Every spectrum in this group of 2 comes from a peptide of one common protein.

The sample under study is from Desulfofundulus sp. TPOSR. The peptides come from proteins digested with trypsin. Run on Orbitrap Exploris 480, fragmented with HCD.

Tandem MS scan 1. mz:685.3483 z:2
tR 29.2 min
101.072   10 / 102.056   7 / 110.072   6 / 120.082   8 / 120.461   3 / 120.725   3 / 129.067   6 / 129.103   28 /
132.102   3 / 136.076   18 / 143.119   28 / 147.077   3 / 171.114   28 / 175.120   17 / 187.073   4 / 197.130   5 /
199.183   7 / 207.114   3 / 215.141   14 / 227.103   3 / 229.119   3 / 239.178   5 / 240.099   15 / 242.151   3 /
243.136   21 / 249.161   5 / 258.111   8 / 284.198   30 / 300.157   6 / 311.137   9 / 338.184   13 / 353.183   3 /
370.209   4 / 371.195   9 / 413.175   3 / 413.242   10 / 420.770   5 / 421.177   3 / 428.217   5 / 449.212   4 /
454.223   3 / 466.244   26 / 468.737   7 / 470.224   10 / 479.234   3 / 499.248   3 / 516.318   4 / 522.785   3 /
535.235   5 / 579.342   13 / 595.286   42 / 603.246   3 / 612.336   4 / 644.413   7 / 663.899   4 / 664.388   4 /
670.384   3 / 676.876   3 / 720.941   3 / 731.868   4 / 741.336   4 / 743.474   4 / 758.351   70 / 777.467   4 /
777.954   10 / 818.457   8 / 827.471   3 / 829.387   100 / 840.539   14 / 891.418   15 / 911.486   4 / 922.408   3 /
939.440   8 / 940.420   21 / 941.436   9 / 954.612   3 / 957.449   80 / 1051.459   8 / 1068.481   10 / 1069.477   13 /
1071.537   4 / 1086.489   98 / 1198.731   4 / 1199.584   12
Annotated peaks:
175.120: y1 +R
338.184: y2 +Y
466.244: y3 +Q
595.286: y4 +E
758.351: y5 +Y
829.387: y6 +A
957.449: y7 +Q
1086.489: y8 +E
1199.584: y9 +I
171.114: b2 +GL
284.198: b3 +I
413.242: b4 +E
612.336: b6 +QA
939.440: y7-H2O
940.420: y7-NH3
470.224: y7-H2O^2
1068.481: y8-H2O
535.235: y8-NH3^2
143.119: a2
215.141: IE-CO internal
240.099: EQ-H2O internal
243.136: IE internal
258.111: EQ internal
353.183: IEQ-H2O internal
371.195: IEQ internal
421.177: YEQ internal
101.072: Imm-Q
102.056: Imm-E
136.076: Imm-Y
1069.477: y8-H2O isotope
Interpretation: GLIEQAYEQYR [confident]

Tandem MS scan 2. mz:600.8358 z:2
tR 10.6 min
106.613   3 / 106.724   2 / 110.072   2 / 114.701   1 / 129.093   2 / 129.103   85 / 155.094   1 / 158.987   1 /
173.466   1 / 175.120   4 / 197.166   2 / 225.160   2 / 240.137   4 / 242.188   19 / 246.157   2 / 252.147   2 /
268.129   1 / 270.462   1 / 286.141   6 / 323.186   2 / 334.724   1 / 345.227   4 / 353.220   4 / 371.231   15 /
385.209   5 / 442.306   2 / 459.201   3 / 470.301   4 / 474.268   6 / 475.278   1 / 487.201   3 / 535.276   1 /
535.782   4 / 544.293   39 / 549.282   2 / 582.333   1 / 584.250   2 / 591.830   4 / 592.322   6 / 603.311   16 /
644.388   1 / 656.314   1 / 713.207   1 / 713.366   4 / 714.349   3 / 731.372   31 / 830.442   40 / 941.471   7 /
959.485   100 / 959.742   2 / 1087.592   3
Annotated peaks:
175.120: y1 +R
246.157: y2 +A
345.227: y3 +V
474.268: y4 +E
603.311: y5 +E
731.372: y6 +Q
830.442: y7 +V
959.485: y8 +E
1087.592: y9 +K
544.293: y9^2
242.188: b2 +LK
371.231: b3 +E
470.301: b4 +V
713.366: y6-H2O
714.349: y6-NH3
941.471: y8-H2O
535.782: y9-NH3^2
225.160: b2-NH3
353.220: b3-H2O
442.306: a4
591.830: prec-H2O^2
592.322: prec-NH3^2
Interpretation: LKEVQEEVAR [confident]

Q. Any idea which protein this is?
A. Glycine--tRNA ligase beta subunit (glyS, A0A1M6A5V4, Desulfofundulus thermosubterraneus).

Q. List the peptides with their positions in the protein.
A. GLIEQAYEQYR (504-514), LKEVQEEVAR (621-630).

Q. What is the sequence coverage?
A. 21 of 701 residues (3%).